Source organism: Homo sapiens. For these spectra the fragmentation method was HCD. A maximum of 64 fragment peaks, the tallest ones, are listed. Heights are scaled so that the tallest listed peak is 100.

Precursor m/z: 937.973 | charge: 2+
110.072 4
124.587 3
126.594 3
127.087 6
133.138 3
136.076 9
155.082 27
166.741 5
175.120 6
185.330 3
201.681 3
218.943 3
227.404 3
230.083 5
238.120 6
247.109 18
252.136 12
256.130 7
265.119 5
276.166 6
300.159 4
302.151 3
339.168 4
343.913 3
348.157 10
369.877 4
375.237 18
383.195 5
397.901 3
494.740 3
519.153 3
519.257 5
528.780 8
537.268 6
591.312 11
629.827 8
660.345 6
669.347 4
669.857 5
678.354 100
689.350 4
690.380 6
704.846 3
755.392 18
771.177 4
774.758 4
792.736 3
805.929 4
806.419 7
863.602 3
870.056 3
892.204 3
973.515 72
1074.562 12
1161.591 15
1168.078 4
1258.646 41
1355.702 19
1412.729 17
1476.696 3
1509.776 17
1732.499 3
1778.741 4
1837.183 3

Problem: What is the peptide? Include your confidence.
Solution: YTTPGPPSTPWVTN[Deamidated]VTR
Estimated probability: 99%

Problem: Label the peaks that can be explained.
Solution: y1 (175.12), y2 (276.17), y3 (375.24), y5 (591.31), y6 (690.38), y8 (973.52), y9 (1074.56), y10 (1161.59), y11 (1258.65), y11(2+) (629.83), y12 (1355.70), y12(2+) (678.35), y13 (1412.73), y14 (1509.78), y14(2+) (755.39), b2 (265.12), y9-18(2+) (528.78), y12-18(2+) (669.35), b2-18 (247.11), b3-18 (348.16), int(PG-28) (127.09), int(PG) (155.08), int(TPG-18) (238.12), int(PGP) (252.14), int(TPG) (256.13), int(TTP) (300.16), int(GPPS) (339.17), int(PPST) (383.20), int(PGPPST) (537.27), Imm-Y (136.08)